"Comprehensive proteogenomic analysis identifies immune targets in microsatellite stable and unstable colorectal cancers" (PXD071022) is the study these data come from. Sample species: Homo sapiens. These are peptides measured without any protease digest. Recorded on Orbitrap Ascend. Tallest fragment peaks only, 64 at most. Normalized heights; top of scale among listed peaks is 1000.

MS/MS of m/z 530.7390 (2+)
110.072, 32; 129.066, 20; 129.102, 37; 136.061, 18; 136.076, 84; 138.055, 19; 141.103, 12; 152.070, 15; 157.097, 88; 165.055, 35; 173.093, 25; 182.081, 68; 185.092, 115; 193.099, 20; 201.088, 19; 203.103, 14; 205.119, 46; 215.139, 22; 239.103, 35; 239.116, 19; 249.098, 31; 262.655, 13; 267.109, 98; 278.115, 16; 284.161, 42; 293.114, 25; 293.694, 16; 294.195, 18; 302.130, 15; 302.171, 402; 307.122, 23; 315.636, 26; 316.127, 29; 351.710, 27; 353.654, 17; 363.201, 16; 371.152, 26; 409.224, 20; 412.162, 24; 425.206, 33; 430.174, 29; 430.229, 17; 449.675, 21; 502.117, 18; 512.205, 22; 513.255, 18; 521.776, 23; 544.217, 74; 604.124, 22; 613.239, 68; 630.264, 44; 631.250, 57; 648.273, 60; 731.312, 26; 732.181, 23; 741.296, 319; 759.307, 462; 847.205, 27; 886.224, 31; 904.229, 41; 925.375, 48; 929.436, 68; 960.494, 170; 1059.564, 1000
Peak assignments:
205.119  y2 +SV
302.171  y3 +P
430.229  y4 +Q
267.109  b2 +HE
430.174  b3 +Y
544.217  b4 +N
631.250  b5 +S
316.127  b5^2
759.307  b6 +Q
284.161  y3-H2O
249.098  b2-H2O
412.162  b3-H2O
613.239  b5-H2O
307.122  b5-H2O^2
741.296  b6-H2O
371.152  b6-H2O^2
925.375  b8-H2O
239.116  a2
731.312  a6
157.097  PS-CO internal
185.092  PS internal
278.115  YN internal
293.114  EY internal
110.072  imm H
136.076  imm Y
Match: HEYNSQPSV
Confidence in the match: 0.99
Other candidates: none in contention
Calculated monoisotopic mass: 1059.4621 Da; Error: +1.2 ppm; Matched intensity: 51%; Cleavages seen: 6 of 8; Protein: Myb/SANT-like DNA-binding domain-containing protein 3 (MSANTD3, Q96H12); Protein positions: 54-62; Measured neutral mass: 1059.463 Da